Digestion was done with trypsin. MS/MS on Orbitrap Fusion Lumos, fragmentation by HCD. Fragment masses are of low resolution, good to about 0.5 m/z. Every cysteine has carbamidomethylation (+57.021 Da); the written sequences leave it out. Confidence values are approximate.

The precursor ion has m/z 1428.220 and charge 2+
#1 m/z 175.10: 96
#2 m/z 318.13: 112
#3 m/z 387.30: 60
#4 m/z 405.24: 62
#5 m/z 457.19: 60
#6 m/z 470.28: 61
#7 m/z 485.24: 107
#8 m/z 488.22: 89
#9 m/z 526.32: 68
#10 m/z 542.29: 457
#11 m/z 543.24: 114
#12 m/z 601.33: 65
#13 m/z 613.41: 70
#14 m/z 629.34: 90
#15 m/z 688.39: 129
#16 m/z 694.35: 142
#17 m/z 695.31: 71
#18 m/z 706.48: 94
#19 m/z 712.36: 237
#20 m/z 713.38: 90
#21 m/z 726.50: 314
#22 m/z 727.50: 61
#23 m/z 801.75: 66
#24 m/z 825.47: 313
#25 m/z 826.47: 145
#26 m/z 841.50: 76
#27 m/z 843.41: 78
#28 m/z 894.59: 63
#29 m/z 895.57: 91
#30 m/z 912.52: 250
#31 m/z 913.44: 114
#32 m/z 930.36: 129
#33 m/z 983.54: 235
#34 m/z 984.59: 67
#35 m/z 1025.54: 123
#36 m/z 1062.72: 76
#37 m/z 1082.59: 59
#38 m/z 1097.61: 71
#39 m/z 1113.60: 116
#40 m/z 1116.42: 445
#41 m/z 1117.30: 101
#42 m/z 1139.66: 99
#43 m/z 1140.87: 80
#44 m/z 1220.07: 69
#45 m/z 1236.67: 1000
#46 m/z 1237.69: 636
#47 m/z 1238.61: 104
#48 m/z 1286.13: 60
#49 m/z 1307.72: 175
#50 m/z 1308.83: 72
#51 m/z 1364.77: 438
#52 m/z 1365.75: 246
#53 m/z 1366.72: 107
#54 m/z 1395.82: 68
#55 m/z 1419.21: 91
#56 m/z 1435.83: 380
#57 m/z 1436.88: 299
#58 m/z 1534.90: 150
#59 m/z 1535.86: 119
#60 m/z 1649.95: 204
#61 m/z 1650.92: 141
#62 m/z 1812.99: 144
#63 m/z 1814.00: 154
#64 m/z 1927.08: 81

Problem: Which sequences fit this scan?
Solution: (pyro)-QLPYGSTLSLYDVAGAPGVAADLSHVDR (99%)

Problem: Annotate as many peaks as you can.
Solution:
175.10,y_1
457.19,a_4
485.24,b_4
526.32,y_4
542.29,b_5
543.24,b_5 M+1
601.33,a_6
613.41,y_5
629.34,b_6
712.36,b_7-H2O
726.50,y_6
727.50,y_6 M+1
825.47,b_8-H2O or y_17²⁺
841.50,y_7
843.41,b_8
894.59,y_8-H2O
895.57,y_8-NH3
912.52,y_8 or b_9-H2O
930.36,b_9
983.54,y_9
984.59,y_9 M+1
1025.54,b_10-H2O
1082.59,y_10
1139.66,y_11
1236.67,y_12
1237.69,y_12 M+1
1307.72,y_13
1308.83,y_13 M+1
1364.77,y_14
1365.75,y_14 M+1
1419.21,precursor-H2O²⁺
1435.83,y_15
1436.88,y_15 M+1
1534.90,y_16
1535.86,y_16 M+1
1649.95,y_17
1650.92,y_17 M+1
1812.99,y_18
1814.00,y_18 M+1
1927.08,b_20-NH3

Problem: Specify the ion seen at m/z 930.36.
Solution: At m/z 930.36: b_9, corresponding to the first 9 residues (QLPYGSTLS), charge 1+.

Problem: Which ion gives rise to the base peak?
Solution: The ion y_12 accounts for m/z 1236.67: the last 12 residues (PGVAADLSHVDR), charge 1+.